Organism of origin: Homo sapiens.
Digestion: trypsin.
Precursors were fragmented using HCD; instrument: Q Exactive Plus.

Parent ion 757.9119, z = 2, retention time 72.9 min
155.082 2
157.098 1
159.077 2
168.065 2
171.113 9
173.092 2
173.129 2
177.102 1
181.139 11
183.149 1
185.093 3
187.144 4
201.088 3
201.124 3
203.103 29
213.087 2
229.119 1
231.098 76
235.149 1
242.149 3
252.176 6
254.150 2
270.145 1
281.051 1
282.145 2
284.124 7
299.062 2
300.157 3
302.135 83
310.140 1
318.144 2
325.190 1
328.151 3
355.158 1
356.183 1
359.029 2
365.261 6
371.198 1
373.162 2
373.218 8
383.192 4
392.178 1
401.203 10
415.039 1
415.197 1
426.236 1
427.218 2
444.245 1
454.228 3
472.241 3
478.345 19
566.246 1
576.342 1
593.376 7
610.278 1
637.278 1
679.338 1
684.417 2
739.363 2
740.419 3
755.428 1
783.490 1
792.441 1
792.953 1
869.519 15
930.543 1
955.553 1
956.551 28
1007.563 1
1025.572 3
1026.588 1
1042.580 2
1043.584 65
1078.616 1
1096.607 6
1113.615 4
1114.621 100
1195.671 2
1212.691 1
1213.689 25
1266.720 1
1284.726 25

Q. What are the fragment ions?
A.
- internal AS, 159.08
- internal AV, 171.11
- internal EA-CO, 173.09
- internal SL-CO, 173.13
- y1, 181.14
- internal EA, 201.09
- internal SL, 201.12
- a2, 203.10
- b2-H2O, 213.09
- internal DI, 229.12
- b2, 231.10
- y2-NH3, 235.15
- internal AVA, 242.15
- y2, 252.18
- internal EAV-H2O, 282.15
- b3-H2O, 284.12
- internal EAV, 300.16
- b3, 302.14
- y3, 365.26
- b4-H2O, 383.19
- b4, 401.20
- a5, 444.25
- b5-H2O, 454.23
- b5, 472.24
- y4, 478.35
- y5-NH3, 576.34
- y5, 593.38
- y7, 869.52
- y8, 956.55
- y9-H2O, 1025.57
- y9, 1043.58
- y10-H2O, 1096.61
- y10, 1114.62
- y11-H2O, 1195.67
- y11, 1213.69
- y12-H2O, 1266.72
- y12, 1284.73

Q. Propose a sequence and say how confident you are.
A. TEAVASSLYDILAR[Label:13C(6)]
Posterior probability: 99%

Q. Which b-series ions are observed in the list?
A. b2, b3, b4 and b5.

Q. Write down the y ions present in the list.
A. y1, y2, y3, y4, y5, y7, y8, y9, y10, y11 and y12.